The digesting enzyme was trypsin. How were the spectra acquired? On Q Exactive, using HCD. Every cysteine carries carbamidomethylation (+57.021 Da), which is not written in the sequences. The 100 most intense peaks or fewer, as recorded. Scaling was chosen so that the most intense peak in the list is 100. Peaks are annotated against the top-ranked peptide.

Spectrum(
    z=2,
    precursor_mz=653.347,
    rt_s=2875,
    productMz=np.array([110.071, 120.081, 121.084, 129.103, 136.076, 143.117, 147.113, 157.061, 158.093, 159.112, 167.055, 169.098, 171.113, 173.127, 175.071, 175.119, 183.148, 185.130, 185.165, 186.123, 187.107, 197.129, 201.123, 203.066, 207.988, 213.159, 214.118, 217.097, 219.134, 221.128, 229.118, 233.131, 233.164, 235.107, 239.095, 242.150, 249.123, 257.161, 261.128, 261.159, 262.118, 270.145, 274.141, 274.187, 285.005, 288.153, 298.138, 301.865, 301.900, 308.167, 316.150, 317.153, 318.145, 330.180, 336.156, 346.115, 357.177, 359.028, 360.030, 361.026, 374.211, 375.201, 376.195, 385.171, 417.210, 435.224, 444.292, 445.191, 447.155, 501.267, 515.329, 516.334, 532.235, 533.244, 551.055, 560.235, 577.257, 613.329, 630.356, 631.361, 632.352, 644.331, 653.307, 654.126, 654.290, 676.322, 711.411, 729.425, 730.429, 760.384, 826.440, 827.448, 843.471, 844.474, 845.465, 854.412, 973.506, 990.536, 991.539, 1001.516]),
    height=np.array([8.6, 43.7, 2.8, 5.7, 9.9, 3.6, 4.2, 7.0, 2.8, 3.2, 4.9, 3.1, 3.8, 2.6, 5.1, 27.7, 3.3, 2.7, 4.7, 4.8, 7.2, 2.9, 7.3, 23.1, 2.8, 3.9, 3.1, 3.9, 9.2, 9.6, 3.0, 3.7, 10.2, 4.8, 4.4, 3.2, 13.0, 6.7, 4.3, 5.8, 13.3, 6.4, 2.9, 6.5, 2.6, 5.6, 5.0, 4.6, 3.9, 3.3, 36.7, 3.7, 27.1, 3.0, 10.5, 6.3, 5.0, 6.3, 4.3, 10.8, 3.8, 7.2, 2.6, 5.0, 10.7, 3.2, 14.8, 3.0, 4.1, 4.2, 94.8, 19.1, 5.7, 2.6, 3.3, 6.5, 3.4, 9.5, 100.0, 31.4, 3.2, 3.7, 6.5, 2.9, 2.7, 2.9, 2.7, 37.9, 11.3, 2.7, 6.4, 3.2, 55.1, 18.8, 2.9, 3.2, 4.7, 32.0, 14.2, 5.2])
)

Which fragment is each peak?
imm F	120.08
imm F 13C	121.08
int. GI-28	143.12
y1-17	158.09
int. GI	171.11
a2	175.07
y1	175.12
int. IV-28	185.17
int. NV-28	186.12
int. DL-28	201.12
b2	203.07
int. IV	213.16
int. NV	214.12
int. DL	229.12
int. LF-28	233.16
int. AGI	242.15
y2-17	257.16
int. LF	261.16
int. FN	262.12
y2	274.19
a3	288.15
b3-18	298.14
b3	316.15
b3 13C	317.15
int. N(deam)AGI	357.18
int. LFN	375.20
y4	444.29
y5	515.33
y5 13C	516.33
b5-17	560.24
b5	577.26
y6-17	613.33
y6	630.36
y6 13C	631.36
precursor-18(2+)	644.33
y7	729.43
y7 13C	730.43
y8-17	826.44
y8-17 13C	827.45
y8	843.47
y8 13C	844.47
y9-17	973.51
y9	990.54
y9 13C	991.54

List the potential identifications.
SDLFNVN(deam)AGIVR
Match confidence: 99%
Could also be: n/a

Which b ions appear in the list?
b2, b3 and b5.